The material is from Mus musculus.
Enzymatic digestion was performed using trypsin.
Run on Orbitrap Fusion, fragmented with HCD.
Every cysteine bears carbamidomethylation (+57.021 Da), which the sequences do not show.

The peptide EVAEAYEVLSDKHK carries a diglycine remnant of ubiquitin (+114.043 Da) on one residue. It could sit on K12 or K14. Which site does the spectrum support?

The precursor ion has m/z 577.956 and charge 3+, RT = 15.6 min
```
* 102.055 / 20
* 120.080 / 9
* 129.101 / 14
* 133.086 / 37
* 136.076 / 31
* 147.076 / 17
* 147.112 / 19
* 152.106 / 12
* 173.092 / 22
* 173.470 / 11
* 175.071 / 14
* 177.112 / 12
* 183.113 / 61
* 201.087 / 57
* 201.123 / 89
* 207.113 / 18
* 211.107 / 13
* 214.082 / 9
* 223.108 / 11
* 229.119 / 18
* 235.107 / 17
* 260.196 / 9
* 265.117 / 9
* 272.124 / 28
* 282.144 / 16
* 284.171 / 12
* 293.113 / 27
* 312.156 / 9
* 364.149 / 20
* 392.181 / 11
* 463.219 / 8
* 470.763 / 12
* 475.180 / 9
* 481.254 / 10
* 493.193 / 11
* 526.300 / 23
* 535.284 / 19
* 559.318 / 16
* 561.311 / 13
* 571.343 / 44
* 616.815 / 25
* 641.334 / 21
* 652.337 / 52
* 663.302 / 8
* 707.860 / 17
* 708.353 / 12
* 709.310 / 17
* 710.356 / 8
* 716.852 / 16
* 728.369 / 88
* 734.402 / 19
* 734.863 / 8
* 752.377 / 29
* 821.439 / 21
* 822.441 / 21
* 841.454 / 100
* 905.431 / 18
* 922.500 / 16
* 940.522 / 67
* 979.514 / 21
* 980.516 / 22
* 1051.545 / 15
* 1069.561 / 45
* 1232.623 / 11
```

The modification sits at K12, so the peptide is EVAEAYEVLSDK[GG]HK. Fits K12, not K14: y(1) at 147.112 and y(2) at 284.171.

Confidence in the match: confident, 99%
Fragment ions: y(1) (147.112); y(2) (284.171); y(3) (526.300); y(4) (641.334); y(5) (728.369); y(6) (841.454); y(7) (940.522); y(7)^2+ (470.763); y(8) (1069.561); y(8)^2+ (535.284); y(9) (1232.623); y(9)^2+ (616.815); y(10)^2+ (652.337); y(11)^2+ (716.852); y(12)^2+ (752.377); b(2) (229.119); b(6) (663.302); y(1)-H2O (129.101); y(5)-H2O (710.356); y(7)-H2O (922.500); y(8)-H2O (1051.545); y(11)-H2O^2+ (707.860); y(11)-NH3^2+ (708.353); b(2)-H2O (211.107); b(3)-H2O (282.144); a(1) (102.055); a(2) (201.123); AE-CO internal (173.092); AE internal (201.087); AY-CO internal (207.113); AY internal (235.107); YE-CO internal (265.117); AEA internal (272.124); YE internal (293.113); EAY internal (364.149); YEV internal (392.181); AYEV internal (463.219); EAYE internal (493.193); immonium Y (136.076)